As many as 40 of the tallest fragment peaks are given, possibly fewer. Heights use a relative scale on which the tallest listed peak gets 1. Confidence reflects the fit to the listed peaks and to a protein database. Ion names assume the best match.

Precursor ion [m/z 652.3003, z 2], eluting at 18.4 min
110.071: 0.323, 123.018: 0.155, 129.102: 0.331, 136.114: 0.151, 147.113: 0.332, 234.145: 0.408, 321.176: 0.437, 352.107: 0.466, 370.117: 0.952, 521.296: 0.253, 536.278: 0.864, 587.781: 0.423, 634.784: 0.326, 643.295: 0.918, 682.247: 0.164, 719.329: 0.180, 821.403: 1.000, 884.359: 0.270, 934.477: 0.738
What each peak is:
ion	m/z
y1	147.11
y2	234.15
y3	321.18
y5	521.30
y8	821.40
y9	934.48
y10^2+	536.28
y11^2+	587.78
b3	370.12
b8	884.36
y1-H2O	129.10
b3-H2O	352.11
precursor-H2O^2+	643.30
imm. H	110.07
Best candidate: ECHLNADTVSSK (0.99)
Chemical formula: C52H86N16O21S
Theoretical neutral mass: 1302.5874 Da
Precursor error: -1.0 ppm
Explained intensity: 89%
Cleavages seen: 9 of 11
Measured neutral mass: 1302.586 Da
Stretches of unproven order: N5-D7

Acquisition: Organisms in this study: Homo sapiens and Mus musculus. Sample details: strain: C57BL/6; material: cerebellum; genotype: wild type; extract: whole tissue lysate (8 M urea); method: Orbitrap Exploris 480. The proteins underwent trypsin digestion. For these spectra the fragmentation method was HCD.